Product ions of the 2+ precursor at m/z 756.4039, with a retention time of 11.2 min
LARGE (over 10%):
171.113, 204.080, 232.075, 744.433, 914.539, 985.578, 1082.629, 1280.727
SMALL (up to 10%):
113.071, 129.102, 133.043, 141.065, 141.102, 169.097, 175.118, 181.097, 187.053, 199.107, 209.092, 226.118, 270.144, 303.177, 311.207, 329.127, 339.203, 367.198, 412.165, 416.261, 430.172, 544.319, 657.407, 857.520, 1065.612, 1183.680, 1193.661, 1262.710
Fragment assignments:
| m/z | ion |
|---|---|
| 175.118 | y_1+ +R |
| 303.177 | y_2+ +Q |
| 416.261 | y_3+ +L |
| 544.319 | y_4+ +Q |
| 657.407 | y_5+ +L |
| 744.433 | y_6+ +S |
| 857.520 | y_7+ +L |
| 914.539 | y_8+ +G |
| 985.578 | y_9+ +A |
| 1082.629 | y_10+ +P |
| 1183.680 | y_11+ +T |
| 1280.727 | y_12+ +P |
| 232.075 | b_2+ +C[Carbamidomethyl]A |
| 329.127 | b_3+ +P |
| 430.172 | b_4+ +T |
| 1065.612 | y_10-NH3+ |
| 1262.710 | y_12-H2O+ |
| 412.165 | b_4-H2O+ |
| 133.043 | a_1+ |
| 204.080 | a_2+ |
| 141.102 | internal AP-CO |
| 169.097 | internal AP |
| 171.113 | internal GL |
| 181.097 | internal PT-H2O |
| 199.107 | internal PT |
| 226.118 | internal PAG |
| 270.144 | internal APT |
| 339.203 | internal PAGL |
| 367.198 | internal APTP |
Matches:
- C[Carbamidomethyl]APTPAGLSLQLQR, 99%
PTMs: carbamidomethylation on C1; Elemental formula: C64H110N20O20S; Mass error: +0.4 ppm; Backbone bonds with an ion: 12 of 13; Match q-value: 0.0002; Neutral mass: 1510.793 Da

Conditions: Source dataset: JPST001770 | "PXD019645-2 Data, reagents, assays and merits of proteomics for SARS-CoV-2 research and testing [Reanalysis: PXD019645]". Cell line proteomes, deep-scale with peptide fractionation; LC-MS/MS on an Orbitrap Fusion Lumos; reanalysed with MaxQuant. Proteolysis was carried out with trypsin. Acquired on Orbitrap Fusion Lumos.